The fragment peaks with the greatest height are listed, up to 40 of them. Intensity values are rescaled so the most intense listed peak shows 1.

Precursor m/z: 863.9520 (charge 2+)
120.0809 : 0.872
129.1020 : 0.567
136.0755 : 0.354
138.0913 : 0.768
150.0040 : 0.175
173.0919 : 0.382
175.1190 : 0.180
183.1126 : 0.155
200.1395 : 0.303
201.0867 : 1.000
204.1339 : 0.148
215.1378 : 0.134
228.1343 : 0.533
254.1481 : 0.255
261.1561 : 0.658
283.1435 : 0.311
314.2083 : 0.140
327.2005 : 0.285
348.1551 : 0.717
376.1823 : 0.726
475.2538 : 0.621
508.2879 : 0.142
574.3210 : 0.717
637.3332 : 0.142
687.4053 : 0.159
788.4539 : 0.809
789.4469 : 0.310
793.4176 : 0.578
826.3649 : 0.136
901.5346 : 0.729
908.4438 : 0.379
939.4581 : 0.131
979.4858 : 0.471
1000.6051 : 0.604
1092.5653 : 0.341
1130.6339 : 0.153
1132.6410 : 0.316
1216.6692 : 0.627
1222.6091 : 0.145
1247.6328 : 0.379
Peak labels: 204.1339 (y2), 376.1823 (y3), 475.2538 (y4), 574.3210 (y5), 687.4053 (y6), 788.4539 (y7), 901.5346 (y8), 1000.6051 (y9), 1216.6692 (y11), 201.0867 (b2), 348.1551 (b3), 826.3649 (b7), 939.4581 (b8), 129.1020 (y1-H2O), 173.0919 (a2), 215.1378 (internal LT), 314.2083 (internal VLT), 120.0809 (immonium F), 136.0755 (immonium Y)
Best candidate: AEFYSEVLTIVVD[Carbamidomethyl]GK (confidence 35%) or AEFYSEVLTIVVDGK[Carbamidomethyl] (confidence 35%)

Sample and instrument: Conditions of this sample: method: data-dependent acquisition. Digestion enzyme: trypsin. Fragmentation used: HCD.